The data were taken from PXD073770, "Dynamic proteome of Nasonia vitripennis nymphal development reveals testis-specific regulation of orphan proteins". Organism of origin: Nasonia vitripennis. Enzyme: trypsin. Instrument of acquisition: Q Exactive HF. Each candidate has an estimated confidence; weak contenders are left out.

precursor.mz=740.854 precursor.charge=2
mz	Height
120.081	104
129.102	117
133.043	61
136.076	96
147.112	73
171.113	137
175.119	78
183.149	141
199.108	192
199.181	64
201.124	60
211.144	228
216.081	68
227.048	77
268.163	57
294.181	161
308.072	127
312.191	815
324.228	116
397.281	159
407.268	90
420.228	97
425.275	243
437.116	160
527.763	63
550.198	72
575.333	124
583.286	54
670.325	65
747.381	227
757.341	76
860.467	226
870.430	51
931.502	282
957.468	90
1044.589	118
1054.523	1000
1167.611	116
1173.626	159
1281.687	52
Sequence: C[Carbamidomethyl]M[Oxidation]ELALGDVMGIR
Match confidence: 0.99
Close rivals: none in contention
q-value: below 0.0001; Precursor neutral mass: 1479.693 Da; Residues whose order the peaks leave open: C1-M2, G7-D8, V9-I12
Fragment annotation: 175.119 (y1) | 575.333 (y5) | 747.381 (y7) | 860.467 (y8) | 931.502 (y9) | 1044.589 (y10) | 1173.626 (y11) | 308.072 (b2) | 437.116 (b3) | 550.198 (b4) | 133.043 (a1)
Likely also present: TPLLPSLSSYC[Carbamidomethyl]LK, charge 2, m/z 739.90; its peaks: 147.112 (y1) | 199.108 (b2) | 312.191 (b3) | 420.228 (y3) | 425.275 (b4) | 583.286 (y4) | 670.325 (y5) | 957.468 (y8) | 1054.523 (y9) | 1167.611 (y10)